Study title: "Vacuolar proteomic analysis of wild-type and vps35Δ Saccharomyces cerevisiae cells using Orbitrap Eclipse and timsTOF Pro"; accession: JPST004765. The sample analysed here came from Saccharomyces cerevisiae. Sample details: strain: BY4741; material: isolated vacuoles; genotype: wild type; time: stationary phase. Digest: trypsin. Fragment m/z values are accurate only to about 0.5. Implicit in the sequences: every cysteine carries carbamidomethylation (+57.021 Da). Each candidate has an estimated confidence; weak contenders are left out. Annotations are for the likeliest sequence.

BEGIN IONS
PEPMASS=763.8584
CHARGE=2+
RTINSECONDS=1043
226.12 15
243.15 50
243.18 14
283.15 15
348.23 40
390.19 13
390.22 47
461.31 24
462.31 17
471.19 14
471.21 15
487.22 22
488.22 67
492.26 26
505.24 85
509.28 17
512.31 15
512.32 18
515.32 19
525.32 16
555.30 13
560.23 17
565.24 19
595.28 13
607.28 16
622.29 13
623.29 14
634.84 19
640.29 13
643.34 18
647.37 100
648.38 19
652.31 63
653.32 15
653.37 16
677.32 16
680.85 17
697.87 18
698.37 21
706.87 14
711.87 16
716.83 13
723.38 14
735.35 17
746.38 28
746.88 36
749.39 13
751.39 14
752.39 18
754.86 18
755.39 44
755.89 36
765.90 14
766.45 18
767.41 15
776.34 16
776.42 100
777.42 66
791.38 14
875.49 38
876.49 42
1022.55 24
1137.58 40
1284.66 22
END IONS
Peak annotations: {"647.37": "y6", "776.42": "y7", "505.24": "b4", "488.22": "b4-NH3", "652.31": "b5", "243.15": "b2", "390.22": "b3", "1137.58": "y10", "348.23": "y3", "875.49": "y8", "1022.55": "y9", "461.31": "y4", "1284.66": "y11", "487.22": "b4-H2O", "648.38": "y6 isotope", "754.86": "parent-H2O^2+", "697.87": "b12^2+ or y12-H2O^2+", "226.12": "b2-NH3", "653.32": "b5 isotope", "706.87": "y12^2+", "723.38": "a6", "751.39": "b6"}
Candidates, best first:
1. NQFDFVEGEISKN (prob. 99%)
Modified residues: none; Molecular formula: C67H99N17O24; Monoisotopic mass: 1525.7049 Da; Mass error: -1.7 ppm; Bonds covered: 9 of 12; Protein: Glutathione S-transferase 1 (GTT1, P40582); Protein positions: 158-170; Protein's organism: Saccharomyces cerevisiae; Residues the ladder does not order: G8-E9, S11-N13